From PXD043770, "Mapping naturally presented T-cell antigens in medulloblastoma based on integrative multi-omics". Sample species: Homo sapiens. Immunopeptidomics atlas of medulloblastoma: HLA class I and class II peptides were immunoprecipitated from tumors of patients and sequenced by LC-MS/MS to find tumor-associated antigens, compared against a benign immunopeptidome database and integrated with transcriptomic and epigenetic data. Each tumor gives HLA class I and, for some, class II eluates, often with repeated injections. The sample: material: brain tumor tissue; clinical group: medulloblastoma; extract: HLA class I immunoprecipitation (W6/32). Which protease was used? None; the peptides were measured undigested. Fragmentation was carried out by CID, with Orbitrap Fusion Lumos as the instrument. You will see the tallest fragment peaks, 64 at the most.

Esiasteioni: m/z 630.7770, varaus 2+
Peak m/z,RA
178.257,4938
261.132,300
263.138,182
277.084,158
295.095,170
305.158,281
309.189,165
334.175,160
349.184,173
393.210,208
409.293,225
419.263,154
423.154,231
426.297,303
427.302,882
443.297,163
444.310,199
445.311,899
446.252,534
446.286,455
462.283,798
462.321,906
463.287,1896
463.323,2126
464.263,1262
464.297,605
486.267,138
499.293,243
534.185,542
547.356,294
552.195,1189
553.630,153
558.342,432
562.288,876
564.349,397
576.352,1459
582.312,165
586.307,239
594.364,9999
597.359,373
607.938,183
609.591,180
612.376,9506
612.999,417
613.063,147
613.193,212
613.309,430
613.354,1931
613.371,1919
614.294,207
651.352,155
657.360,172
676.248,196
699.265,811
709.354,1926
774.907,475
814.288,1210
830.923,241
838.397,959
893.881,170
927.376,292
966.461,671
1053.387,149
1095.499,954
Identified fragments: y2 +EM[Oxidation] at 295.095, y3 +Q at 423.154, y4 +E at 552.195, y5 +F at 699.265, y6 +D at 814.288, y7 +L at 927.376, b2 +YV at 263.138, b3 +A at 334.175, b5 +LD at 562.288, b6 +F at 709.354, b7 +E at 838.397, b8 +Q at 966.461, b9 +E at 1095.499, y2-18 at 277.084, y4-18 at 534.185
Top hit: YVALDFEQEM[Oxidation]
Match probability: 99%
Mods: oxidation on M10
Calculated mass: 1259.5380 Da
Explained intensity: 18%
Bond coverage: 8 of 9
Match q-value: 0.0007
Precursor neutral mass: 1259.539 Da